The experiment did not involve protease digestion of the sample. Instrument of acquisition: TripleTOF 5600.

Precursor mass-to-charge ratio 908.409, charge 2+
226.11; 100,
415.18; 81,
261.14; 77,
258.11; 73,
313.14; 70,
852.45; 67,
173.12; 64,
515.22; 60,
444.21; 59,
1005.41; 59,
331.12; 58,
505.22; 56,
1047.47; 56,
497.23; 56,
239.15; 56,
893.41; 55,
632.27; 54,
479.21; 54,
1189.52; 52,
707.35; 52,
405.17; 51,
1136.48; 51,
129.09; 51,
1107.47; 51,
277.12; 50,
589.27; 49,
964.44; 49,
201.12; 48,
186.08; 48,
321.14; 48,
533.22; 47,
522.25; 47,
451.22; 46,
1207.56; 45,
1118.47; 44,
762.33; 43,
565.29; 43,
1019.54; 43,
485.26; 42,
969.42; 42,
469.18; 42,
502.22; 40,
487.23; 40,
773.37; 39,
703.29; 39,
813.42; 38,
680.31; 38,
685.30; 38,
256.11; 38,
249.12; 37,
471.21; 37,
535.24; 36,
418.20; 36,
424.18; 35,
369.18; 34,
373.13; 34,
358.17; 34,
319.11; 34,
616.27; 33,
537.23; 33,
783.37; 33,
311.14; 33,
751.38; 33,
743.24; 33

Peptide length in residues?
The peptide has 17 residues.

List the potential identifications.
LDFEQEMATAASSSSLE
Match confidence: 0.99

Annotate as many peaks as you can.
a2	201.12
y2	261.14
b3-H2O	358.17
internal-FEQ	405.17
b4-H2O	487.23
b4	505.22
y5	522.25
b5-NH3	616.27
y7	680.31
b6	762.33
b7	893.41
b8	964.44
b9-H2O	1047.47
b10-H2O	1118.47
b10	1136.48
b11-H2O	1189.52
b11	1207.56

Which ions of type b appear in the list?
b4, b6, b7, b8, b10 and b11.

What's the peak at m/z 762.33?
At m/z 762.33: b6, corresponding to the first 6 residues (LDFEQE), charge 1+.

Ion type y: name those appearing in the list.
y2, y5 and y7.

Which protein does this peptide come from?
Actin, cytoplasmic 2 (ACTG1, P63261), residues 221 to 237; it is shared, with other genes numbering 2.